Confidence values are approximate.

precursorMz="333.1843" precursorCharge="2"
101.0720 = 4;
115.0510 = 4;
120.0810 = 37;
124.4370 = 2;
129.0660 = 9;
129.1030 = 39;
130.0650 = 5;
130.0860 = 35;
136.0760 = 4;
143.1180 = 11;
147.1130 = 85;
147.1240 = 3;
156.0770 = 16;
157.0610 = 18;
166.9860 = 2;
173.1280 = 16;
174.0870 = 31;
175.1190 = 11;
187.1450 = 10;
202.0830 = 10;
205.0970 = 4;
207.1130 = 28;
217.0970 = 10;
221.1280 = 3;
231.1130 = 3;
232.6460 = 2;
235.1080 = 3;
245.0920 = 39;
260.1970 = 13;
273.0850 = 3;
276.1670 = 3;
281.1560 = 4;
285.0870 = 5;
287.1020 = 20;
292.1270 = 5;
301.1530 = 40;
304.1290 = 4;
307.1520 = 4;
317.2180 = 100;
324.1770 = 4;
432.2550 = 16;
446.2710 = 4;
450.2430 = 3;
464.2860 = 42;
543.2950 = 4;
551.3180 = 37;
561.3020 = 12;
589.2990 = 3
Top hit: GGSGFLK
Reliability: 65%
Ions assigned: 147.1130 y1 | 260.1970 y2 | 464.2860 y4 | 232.6460 y4 2+ | 551.3180 y5 | 276.1670 y5 2+ | 115.0510 b2 | 202.0830 b3 | 129.1030 y1-H2O | 130.0860 y1-NH3 | 174.0870 a3 | 324.1770 precursor-H2O 2+ | 292.1270 int(SGF) | 120.0810 Imm-F

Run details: organism=Mus musculus. Experimental condition: material: brain. The protein sample was treated with trypsin for digestion. The spectra were recorded on Q Exactive.